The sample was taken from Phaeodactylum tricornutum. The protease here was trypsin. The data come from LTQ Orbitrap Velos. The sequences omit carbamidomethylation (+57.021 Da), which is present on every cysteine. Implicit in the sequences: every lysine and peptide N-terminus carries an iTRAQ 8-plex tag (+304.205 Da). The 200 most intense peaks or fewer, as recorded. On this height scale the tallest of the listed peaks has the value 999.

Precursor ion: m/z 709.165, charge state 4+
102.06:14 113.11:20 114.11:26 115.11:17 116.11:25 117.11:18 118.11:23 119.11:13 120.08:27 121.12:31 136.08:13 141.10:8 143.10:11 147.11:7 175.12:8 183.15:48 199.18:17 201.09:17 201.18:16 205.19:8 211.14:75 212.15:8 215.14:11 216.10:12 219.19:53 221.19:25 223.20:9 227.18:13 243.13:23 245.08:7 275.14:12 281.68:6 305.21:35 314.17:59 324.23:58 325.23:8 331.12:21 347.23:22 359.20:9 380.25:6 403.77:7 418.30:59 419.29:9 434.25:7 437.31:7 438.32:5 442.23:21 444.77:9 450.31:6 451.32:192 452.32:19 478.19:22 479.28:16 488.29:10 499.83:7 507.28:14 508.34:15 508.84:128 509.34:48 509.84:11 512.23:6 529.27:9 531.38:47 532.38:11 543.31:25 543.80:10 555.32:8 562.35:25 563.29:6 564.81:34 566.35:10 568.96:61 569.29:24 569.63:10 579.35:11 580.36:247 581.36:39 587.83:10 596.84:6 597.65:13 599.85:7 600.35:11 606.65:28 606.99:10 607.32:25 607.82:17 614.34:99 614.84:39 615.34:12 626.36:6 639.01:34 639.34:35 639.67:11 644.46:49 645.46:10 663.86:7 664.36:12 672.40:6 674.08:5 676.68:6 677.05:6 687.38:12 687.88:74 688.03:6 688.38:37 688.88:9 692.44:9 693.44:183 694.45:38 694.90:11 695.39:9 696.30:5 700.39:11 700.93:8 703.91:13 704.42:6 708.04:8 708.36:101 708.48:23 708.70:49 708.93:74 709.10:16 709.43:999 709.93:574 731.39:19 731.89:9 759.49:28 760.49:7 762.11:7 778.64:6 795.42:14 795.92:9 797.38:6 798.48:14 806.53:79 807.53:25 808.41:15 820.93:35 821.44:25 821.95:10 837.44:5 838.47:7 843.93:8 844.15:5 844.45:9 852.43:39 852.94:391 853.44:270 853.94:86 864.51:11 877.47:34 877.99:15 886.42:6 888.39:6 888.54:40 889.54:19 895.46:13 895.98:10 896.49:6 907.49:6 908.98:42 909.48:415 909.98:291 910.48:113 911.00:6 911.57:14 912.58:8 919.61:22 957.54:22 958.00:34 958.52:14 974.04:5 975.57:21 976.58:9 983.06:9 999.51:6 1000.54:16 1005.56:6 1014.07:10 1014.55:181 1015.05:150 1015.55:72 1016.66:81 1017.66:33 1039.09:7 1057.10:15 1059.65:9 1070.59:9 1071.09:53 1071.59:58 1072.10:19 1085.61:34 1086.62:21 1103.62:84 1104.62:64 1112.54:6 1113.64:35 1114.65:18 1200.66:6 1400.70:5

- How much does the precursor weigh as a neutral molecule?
  2832.631 Da, calculated as (m/z − 1.00728) × 4.

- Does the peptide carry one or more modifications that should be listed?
  Yes. On the peptide: oxidation on M2.

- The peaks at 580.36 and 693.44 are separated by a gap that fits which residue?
  The residue matching the gap of 113.08 is leucine or isoleucine (L/I), residue mass 113.08.

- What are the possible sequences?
  EM(ox)DKVFSQDIPLLLEK, highly likely

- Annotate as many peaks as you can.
  102.06 immonium E, 113.11 tag reporter, 114.11 tag reporter, 115.11 tag reporter, 116.11 tag reporter, 117.11 tag reporter, 118.11 tag reporter, 119.11 tag reporter, 121.12 tag reporter, 183.15 internal IP-CO, 199.18 internal LL-CO, 211.14 internal IP, 212.15 internal IP iso1, 215.14 internal LE-CO, 216.10 internal SQ, 227.18 internal LL, 243.13 internal LE, 281.68 y(2)-H2O++, 305.21 whole tag, 324.23 internal IPL, 325.23 internal IPL iso1, 331.12 internal SQD, 347.23 y(3)++, 403.77 y(4)++, 437.31 internal IPLL, 451.32 y(1), 452.32 y(1) iso1, 478.19 internal FSQD, 499.83 y(6)-H2O++, 508.84 y(6)++, 509.34 y(6)++ iso1, 509.84 y(6)++ iso2, 532.38 internal KV, 562.35 y(2)-H2O, 564.81 b(4)++, 566.35 internal PLLLE, 580.36 y(2), 581.36 y(2) iso1, 614.34 b(5)++, 614.84 b(5)++ iso1, 615.34 b(5)++ iso2, 687.88 b(6)++, 688.38 b(6)++ iso1, 688.88 b(6)++ iso2, 693.44 y(3), 694.45 y(3) iso1, 731.39 b(7)++, 731.89 b(7)++ iso1, 795.42 b(8)++, 795.92 b(8)++ iso1, 806.53 y(4), 807.53 y(4) iso1, 843.93 b(9)-H2O++, 852.94 b(9)++, 853.44 b(9)++ iso1, 853.94 b(9)++ iso2, 909.48 b(10)++, 909.98 b(10)++ iso1, 910.48 b(10)++ iso2, 919.61 y(5), 958.00 b(11)++, 1014.55 b(12)++, 1015.05 b(12)++ iso1, 1015.55 b(12)++ iso2, 1016.66 y(6), 1017.66 y(6) iso1, 1071.09 b(13)++, 1071.59 b(13)++ iso1, 1072.10 b(13)++ iso2

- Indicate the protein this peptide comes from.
  Dynamin-type G domain-containing protein (PTTT1_LOCUS5830, A0A8J9RZD6), residues 371 to 386.